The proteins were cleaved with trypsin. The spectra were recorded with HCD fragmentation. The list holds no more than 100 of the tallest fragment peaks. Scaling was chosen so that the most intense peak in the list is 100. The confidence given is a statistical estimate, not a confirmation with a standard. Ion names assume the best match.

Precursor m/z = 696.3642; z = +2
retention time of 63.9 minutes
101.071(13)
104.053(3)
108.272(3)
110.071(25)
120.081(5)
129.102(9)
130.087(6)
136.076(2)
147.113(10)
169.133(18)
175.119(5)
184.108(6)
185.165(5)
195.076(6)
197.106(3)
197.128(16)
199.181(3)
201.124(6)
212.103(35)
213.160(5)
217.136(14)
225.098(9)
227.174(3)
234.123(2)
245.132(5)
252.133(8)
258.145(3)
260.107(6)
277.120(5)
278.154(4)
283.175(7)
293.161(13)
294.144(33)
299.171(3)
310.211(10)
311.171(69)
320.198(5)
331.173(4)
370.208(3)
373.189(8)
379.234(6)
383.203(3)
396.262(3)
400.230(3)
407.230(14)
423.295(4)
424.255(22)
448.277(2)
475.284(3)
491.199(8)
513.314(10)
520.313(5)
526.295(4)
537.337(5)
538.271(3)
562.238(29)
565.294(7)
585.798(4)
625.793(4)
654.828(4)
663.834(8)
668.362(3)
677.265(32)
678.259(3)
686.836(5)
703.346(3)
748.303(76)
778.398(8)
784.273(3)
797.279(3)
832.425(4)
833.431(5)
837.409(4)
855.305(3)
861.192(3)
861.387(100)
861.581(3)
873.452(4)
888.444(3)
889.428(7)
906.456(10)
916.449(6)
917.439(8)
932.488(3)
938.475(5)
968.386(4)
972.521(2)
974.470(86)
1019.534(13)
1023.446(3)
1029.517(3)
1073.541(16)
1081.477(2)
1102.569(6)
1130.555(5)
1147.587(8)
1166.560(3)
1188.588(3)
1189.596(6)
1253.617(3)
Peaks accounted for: 147.113 is y(1), 448.277 is y(4), 778.398 is y(7), 906.456 is y(8), 1019.534 is y(9), 1147.587 is y(10), 245.132 is b(2), 373.189 is b(3), 129.102 is y(1)-18, 130.087 is y(1)-17, 888.444 is y(8)-18, 889.428 is y(8)-17, 1130.555 is y(10)-17, 565.294 is y(10)-18^2, 217.136 is a(2), 101.071 is Imm-Q, 104.053 is Imm-M
Proposed peptide: IMQLQNSESTLK 90%
Chemical formula: C58H102N16O21S
Monoisotopic mass: 1390.7126 Da
Mass error: +0.9 ppm
Backbone bonds with an ion: 6 of 11
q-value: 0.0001
Measured neutral mass: 1390.714 Da